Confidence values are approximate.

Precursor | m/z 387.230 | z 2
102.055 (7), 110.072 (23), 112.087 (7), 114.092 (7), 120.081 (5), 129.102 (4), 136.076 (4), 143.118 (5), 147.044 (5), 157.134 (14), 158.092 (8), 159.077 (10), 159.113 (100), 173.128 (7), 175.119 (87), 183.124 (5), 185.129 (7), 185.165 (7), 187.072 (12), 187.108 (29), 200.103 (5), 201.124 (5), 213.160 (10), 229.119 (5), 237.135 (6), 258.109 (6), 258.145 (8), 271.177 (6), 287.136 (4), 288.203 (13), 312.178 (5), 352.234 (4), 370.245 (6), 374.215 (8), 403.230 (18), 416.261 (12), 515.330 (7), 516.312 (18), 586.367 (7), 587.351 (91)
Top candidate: SVAIVER, very likely, 90%
Molecular formula: C33H60N10O11 | Calculated monoisotopic mass: 772.4443 Da | Explained intensity: 71% | Bond coverage: 4 of 6 | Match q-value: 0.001 | Source protein: Probable soluble pyridine nucleotide transhydrogenase (sthA, P9WHH5) | Residues: 28-34 | Taxon: Mycobacterium tuberculosis | Observed mass: 772.445 Da | Stretches of unproven order: S1-V2, V5-E6
What each peak is:
175.119	y1
403.230	y3
516.312	y4
587.351	y5
187.108	b2
258.145	b3
158.092	y1-NH3
287.136	y2-NH3
159.113	a2
157.134	internal AI-CO
185.129	internal AI
185.165	internal IV-CO
201.124	internal VE-CO
213.160	internal IV
229.119	internal VE
102.055	E immonium
112.087	R-NH3 immonium

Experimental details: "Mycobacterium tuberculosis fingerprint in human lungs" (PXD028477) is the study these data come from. Species in the dataset: Homo sapiens and Mycobacterium tuberculosis H37Rv. Proof-of-concept study testing whether pulmonary tuberculosis can be diagnosed from exhaled breath condensate (EBC) by detecting Mycobacterium tuberculosis lipids, lipoarabinomannan and proteins. Label-free proteomics compared individual EBCs from smear-positive adult TB patients and culture- or smear-positive children with healthy adults, healthy children and adults with bacterial pneumonia, and followed some children during anti-TB treatment. Sample details: material: exhaled breath condensate; extract: total protein, trypsin digest. Proteins were digested with trypsin. Which instrument? Q Exactive HF-X.